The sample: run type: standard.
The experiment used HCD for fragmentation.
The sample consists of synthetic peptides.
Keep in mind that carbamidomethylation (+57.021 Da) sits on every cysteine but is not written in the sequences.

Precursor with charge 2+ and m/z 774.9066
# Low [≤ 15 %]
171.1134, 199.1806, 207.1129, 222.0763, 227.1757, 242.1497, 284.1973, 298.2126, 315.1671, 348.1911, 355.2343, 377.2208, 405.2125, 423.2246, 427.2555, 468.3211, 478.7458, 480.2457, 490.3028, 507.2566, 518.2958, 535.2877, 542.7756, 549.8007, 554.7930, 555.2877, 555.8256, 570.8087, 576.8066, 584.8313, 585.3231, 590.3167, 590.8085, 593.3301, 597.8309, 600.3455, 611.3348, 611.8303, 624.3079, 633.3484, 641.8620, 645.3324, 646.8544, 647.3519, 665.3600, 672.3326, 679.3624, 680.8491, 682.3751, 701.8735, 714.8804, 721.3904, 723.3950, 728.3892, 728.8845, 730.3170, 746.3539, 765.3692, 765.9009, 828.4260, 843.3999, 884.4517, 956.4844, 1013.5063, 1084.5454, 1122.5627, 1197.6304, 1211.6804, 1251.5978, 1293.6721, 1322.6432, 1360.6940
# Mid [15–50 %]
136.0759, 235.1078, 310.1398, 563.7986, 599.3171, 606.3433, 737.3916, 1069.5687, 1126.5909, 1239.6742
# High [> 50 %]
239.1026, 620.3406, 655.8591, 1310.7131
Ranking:
1. LLAETHYQLGLAYG (confident)
Matched intensity: 81%
Neutral mass: 1547.799 Da
Residues the ladder does not order: T5-H6
Annotated peaks:
mz,ion
136.0759,imm Y
171.1134,internal LG
199.1806,a2
207.1129,internal AY-CO
227.1757,b2
235.1078,internal AY
239.1026,y2
242.1497,internal QL
284.1973,internal LGL
298.2126,b3
310.1398,y3
348.1911,internal LAY
355.2343,internal LGLA
405.2125,y4-H2O
423.2246,y4
427.2555,b4
478.7458,b8^2
480.2457,y5
535.2877,b9^2
554.7930,b10-H2O^2
555.2877,b10-NH3^2
563.7986,b10^2
593.3301,y6
611.3348,b11-H2O^2
611.8303,b11-NH3^2
620.3406,b11^2
646.8544,b12-H2O^2
647.3519,b6-H2O
655.8591,b12^2
665.3600,b6
721.3904,y7
728.3892,b13-H2O^2
728.8845,b13-NH3^2
737.3916,b13^2
765.9009,precursor-H2O^2
828.4260,b7
884.4517,y8
956.4844,b8
1069.5687,b9
1122.5627,y10
1126.5909,b10
1211.6804,a11
1239.6742,b11
1251.5978,y11
1310.7131,b12
1322.6432,y12